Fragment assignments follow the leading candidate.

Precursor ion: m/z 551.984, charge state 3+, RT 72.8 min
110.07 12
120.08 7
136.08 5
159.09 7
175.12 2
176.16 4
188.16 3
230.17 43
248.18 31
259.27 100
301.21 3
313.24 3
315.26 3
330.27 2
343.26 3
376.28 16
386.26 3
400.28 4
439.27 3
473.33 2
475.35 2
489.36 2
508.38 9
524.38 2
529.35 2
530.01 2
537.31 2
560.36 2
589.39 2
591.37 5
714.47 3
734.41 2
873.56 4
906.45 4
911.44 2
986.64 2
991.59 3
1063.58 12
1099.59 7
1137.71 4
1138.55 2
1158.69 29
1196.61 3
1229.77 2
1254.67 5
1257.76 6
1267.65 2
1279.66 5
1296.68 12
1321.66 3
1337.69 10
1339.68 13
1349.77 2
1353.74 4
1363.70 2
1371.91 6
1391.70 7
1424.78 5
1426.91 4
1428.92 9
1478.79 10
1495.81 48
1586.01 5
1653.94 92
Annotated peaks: no ion series assigned
Call: unidentified
Precursor neutral mass: 1652.930 Da

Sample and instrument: Biological source: Bacillus subtilis PY79. The digestion used trypsin. The instrument was Orbitrap Fusion.